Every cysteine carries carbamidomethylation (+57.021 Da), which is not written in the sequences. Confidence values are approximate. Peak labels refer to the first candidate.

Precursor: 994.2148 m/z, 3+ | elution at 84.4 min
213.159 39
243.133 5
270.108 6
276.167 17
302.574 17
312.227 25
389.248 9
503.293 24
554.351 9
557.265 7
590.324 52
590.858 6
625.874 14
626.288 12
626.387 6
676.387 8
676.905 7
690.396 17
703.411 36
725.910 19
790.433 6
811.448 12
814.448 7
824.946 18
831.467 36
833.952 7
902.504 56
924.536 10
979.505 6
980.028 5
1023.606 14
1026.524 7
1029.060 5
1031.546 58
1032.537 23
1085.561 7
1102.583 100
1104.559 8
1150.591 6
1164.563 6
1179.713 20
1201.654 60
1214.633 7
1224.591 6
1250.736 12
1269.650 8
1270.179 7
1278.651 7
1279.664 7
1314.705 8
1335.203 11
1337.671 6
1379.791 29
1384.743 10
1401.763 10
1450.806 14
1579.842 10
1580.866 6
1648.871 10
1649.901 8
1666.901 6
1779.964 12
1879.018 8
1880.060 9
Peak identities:
y2 276.167
y3 389.248
y4 503.293
y5 590.324
y6 703.411
y7 831.467
y8 902.504
y9 1031.546
y10 1102.583
y11 1201.654
y13 1401.763
y18^2 979.505
y19^2 1029.060
y23^2 1278.651
y24^2 1335.203
y25^2 1384.743
b2 213.159
b3 312.227
b5 554.351
b7 811.448
b8 924.536
b9 1023.606
b10 1179.713
b11 1250.736
b11^2 625.874
b12 1379.791
b12^2 690.396
b13 1450.806
b13^2 725.910
b14 1579.842
b14^2 790.433
b15 1666.901
b15^2 833.952
b16 1779.964
b17 1879.018
y7-NH3 814.448
y10-NH3 1085.561
y23-H2O^2 1269.650
b15-H2O 1648.871
b15-NH3 1649.901
b15-H2O^2 824.946
int. LE 243.133
Shortlist:
1. IVVLEQELVRAEAESLVAEAQLSNITR, probability 0.99
Modifications: none
Molecular formula: C129H222N36O44
Theoretical neutral mass: 2979.6241 Da
Precursor mass error: -0.5 ppm
Intensity explained: 82%
Bond coverage: 23 of 26
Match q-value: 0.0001
Measured neutral mass: 2979.623 Da
Order not shown by the fragments: I1-V2, Q6-E7, T26-R27

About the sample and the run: The sample is from Aspergillus brasiliensis CBS 101740. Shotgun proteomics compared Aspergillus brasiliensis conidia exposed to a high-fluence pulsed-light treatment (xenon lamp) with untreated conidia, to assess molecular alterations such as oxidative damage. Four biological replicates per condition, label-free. Sample details: strain: CBS 101740; material: conidia; treatment: untreated control; dose: 0 J/cm2. Cleavage enzyme: trypsin. The experiment used Q Exactive HF as its mass spectrometer.